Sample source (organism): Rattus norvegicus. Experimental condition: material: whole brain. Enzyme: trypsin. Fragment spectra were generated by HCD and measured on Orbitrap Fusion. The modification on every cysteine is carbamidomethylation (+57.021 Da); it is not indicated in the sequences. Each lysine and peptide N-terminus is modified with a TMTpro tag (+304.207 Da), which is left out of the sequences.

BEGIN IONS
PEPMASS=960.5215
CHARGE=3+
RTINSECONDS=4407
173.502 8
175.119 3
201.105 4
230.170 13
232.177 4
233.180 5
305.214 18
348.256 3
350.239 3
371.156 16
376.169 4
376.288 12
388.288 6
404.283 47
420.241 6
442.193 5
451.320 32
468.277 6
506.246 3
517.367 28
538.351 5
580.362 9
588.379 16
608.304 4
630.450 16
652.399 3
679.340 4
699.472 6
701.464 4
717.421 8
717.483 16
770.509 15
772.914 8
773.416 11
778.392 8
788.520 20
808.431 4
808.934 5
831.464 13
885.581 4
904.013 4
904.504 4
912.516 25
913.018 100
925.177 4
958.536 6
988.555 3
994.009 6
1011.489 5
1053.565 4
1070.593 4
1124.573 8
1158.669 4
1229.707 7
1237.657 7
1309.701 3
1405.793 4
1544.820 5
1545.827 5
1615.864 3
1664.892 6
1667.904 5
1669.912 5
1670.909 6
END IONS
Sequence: VIISAPSTDVPMFVMGVNHEK
How sure: very strong
Modified residues: only the fixed ones | Elemental formula: C117[13C]14H213N27[15N]4O36S2 | Monoisotopic mass: 2878.5582 Da | Cleavages seen: 10 of 20 | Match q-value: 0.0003 | From protein: glyceraldehyde-3-phosphate dehydrogenase (phosphorylating) (AABR07028748.1, F1M269) | Residues: 39-59 | Organism: Rattus norvegicus | Precursor neutral mass: 2878.543 Da | Order taken from the database: S7-V17
Fragment assignments: 451.320 y1, 580.362 y2, 717.421 y3, 831.464 y4, 404.283 b1, 517.367 b2, 630.450 b3, 717.483 b4, 788.520 b5, 885.581 b6, 912.516 y5-18, 699.472 b4-18, 770.509 b5-18, 376.288 a1, 376.169 internal PMF, 305.214 tag ion